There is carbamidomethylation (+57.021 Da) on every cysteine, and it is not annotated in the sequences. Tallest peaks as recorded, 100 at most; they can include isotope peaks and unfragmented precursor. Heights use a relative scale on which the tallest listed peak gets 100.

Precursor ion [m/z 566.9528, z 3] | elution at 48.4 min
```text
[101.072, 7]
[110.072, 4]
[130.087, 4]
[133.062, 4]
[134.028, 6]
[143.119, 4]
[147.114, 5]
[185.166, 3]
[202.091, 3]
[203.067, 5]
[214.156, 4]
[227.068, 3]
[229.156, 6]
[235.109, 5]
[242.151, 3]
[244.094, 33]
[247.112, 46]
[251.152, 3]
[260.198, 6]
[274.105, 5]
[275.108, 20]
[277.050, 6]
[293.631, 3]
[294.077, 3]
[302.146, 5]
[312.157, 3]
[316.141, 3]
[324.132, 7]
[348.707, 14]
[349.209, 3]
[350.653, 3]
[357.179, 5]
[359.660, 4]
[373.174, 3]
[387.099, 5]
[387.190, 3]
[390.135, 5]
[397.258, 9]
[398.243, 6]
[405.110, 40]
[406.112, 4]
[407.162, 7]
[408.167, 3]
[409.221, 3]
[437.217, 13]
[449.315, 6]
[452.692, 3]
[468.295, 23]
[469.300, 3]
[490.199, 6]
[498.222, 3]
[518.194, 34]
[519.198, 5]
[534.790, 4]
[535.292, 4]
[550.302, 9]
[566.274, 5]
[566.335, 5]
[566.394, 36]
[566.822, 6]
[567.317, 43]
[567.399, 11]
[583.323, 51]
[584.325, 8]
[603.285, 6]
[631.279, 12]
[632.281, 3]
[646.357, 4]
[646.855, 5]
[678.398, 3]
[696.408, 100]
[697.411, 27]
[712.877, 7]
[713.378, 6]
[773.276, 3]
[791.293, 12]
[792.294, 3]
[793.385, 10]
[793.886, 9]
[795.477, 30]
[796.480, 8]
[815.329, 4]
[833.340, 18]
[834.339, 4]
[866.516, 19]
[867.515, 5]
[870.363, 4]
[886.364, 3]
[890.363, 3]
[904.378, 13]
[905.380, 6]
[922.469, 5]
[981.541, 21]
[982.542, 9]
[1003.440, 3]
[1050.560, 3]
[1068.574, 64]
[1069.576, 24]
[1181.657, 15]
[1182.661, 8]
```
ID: ICDQ(deam)ISDAVLDAHLK (confidence 99%)
Modified residues: deamidation on Q4
Monoisotopic mass: 1697.8294 Da
Mass error: +4.2 ppm
Matched intensity: 65%
Bonds covered: 12 of 14
Source protein: S-adenosylmethionine synthase isoform type-1 (MAT1A, Q00266)
Measured neutral mass: 1697.837 Da
Peak assignments:
147.114 y1 +K
260.198 y2 +L
397.258 y3 +H
468.295 y4 +A
583.323 y5 +D
696.408 y6 +L
348.707 y6++
795.477 y7 +V
398.243 y7++
866.516 y8 +A
981.541 y9 +D
1068.574 y10 +S
534.790 y10++
1181.657 y11 +I
793.385 y14++ +CDQ(deam)
518.194 b4
631.279 b5 +I
833.340 b7 +SD
904.378 b8 +A
1003.440 b9 +V
130.087 y1-NH3
678.398 y6-H2O
1050.560 y10-H2O
646.855 y12-H2O++
815.329 b7-H2O
886.364 b8-H2O
490.199 a4
603.285 a5
203.067 int. SD
251.152 int. HL
274.105 int. SDA
324.132 int. DAH
373.174 int. SDAV
387.190 int. ISDA
405.110 int. CDQ(deam)
437.217 int. LDAH
110.072 imm H
349.209 y6++ 13C
406.112 int. CDQ(deam) 13C
469.300 y4 13C
519.198 b4 13C
535.292 y10++ 13C
584.325 y5 13C
632.281 b5 13C
697.411 y6 13C
793.886 y14++ 13C
796.480 y7 13C
834.339 b7 13C
867.515 y8 13C
905.380 b8 13C
982.542 y9 13C
1069.576 y10 13C
1182.661 y11 13C

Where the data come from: Derived from Homo sapiens. Recorded for this sample: clinical group: histologically normal; time: adult; material: liver; extract: basic reversed-phase peptide fractionation; method: basic reversed-phase fractionation, LTQ Orbitrap Velos; fraction: 01. Protein digestion was performed with trypsin. Fragment ions were generated by HCD.